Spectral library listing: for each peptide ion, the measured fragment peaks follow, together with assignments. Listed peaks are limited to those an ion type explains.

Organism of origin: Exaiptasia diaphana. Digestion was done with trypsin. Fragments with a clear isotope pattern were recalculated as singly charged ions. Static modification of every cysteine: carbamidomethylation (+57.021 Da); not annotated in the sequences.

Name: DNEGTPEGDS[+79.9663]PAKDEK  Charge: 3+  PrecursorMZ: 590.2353
[
peak 102.05 I=2 Imm-E
peak 129.10 I=7 y1-H2O
peak 147.11 I=4 y1
peak 213.05 I=7 b2-NH3
peak 227.10 I=4 internal PE
peak 230.08 I=24 b2
peak 245.08 I=5 internal DE
peak 258.14 I=10 y2-H2O
peak 276.16 I=19 y2
peak 342.09 I=6 b3-NH3
peak 359.12 I=5 b3
peak 391.18 I=7 y3
peak 399.11 I=9 b4-NH3
peak 399.15 I=4 internal PEGD
peak 500.16 I=4 b5-NH3
peak 656.81 I=4 y13-H3PO4++
peak 677.28 I=7 y12++
peak 687.37 I=5 y6
peak 705.79 I=7 y13++
peak 1026.41 I=5 y9
peak 1154.53 I=66 y11-H3PO4
peak 1234.51 I=8 y11-H2O
peak 1252.51 I=100 y11
peak 1392.57 I=16 y13-H2O
peak 1521.61 I=13 y14-H2O
]
Assignment confidence: 0.99

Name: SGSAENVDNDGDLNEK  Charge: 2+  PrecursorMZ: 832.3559
[
peak 129.10 I=100 y1-H2O
peak 130.09 I=16 y1-NH3
peak 145.06 I=14 b2
peak 147.11 I=22 y1
peak 214.08 I=46 b3-H2O
peak 216.10 I=6 internal GSA
peak 232.09 I=19 b3
peak 258.15 I=19 y2-H2O
peak 276.16 I=17 y2
peak 285.12 I=21 b4-H2O
peak 357.18 I=6 internal LNE
peak 373.17 I=20 y3-NH3
peak 390.20 I=32 y3
peak 414.16 I=13 b5-H2O
peak 432.17 I=10 b5
peak 503.28 I=24 y4
peak 529.19 I=6 b6-NH3
peak 675.33 I=35 y6
peak 790.36 I=12 y7
peak 904.40 I=28 y8
peak 1002.41 I=19 y9-NH3
peak 1019.43 I=77 y9
peak 1118.50 I=16 y10
peak 1232.54 I=26 y11
peak 1361.58 I=6 y12
]
Assignment confidence: 0.99

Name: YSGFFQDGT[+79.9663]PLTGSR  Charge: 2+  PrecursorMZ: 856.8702
[
peak 120.08 I=24 Imm-F
peak 136.08 I=14 Imm-Y
peak 223.11 I=6 a2
peak 244.09 I=4 internal QD
peak 251.10 I=6 b2
peak 262.15 I=5 y2
peak 276.13 I=8 internal FQ
peak 290.11 I=13 b3-H2O
peak 292.13 I=9 internal SGF
peak 308.12 I=13 b3
peak 319.17 I=24 y3
peak 391.16 I=5 internal FQD
peak 420.22 I=17 y4
peak 427.20 I=29 a4
peak 439.19 I=5 internal SGFF
peak 455.19 I=9 b4
peak 629.77 I=6 y11++
peak 630.36 I=100 y6
peak 682.83 I=5 y13-H3PO4++
peak 713.39 I=13 y7-H3PO4
peak 730.32 I=5 b6
peak 770.42 I=18 y8-H3PO4
peak 868.39 I=21 y8
peak 885.45 I=28 y9-H3PO4
peak 965.41 I=5 y9-H2O
peak 983.42 I=46 y9
peak 985.40 I=10 b9-H3PO4
peak 1013.50 I=14 y10-H3PO4
peak 1094.46 I=30 y10-NH3
peak 1160.58 I=29 y11-H3PO4
peak 1258.55 I=34 y11
]
Assignment confidence: 0.99

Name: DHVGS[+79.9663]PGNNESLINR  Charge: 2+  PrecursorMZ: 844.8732
[
peak 110.07 I=11 Imm-H
peak 127.09 I=10 internal PG-CO
peak 155.08 I=12 internal PG
peak 175.12 I=13 y1
peak 225.10 I=10 a2
peak 235.08 I=9 b2-H2O
peak 237.14 I=6 internal HV
peak 253.09 I=100 b2
peak 289.16 I=3 y2
peak 334.15 I=6 b3-H2O
peak 352.16 I=36 b3
peak 402.25 I=2 y3
peak 409.18 I=3 b4
peak 478.21 I=24 b5-H3PO4
peak 602.37 I=6 y5
peak 738.38 I=6 y14-H3PO4++
peak 959.49 I=4 y8
peak 1016.52 I=4 y9
peak 1095.56 I=2 y10-H2O
peak 1096.54 I=3 y10-NH3
peak 1113.57 I=71 y10
peak 1182.59 I=6 y11-H3PO4
peak 1239.61 I=81 y12-H3PO4
peak 1338.69 I=16 y13-H3PO4
]
Assignment confidence: 0.99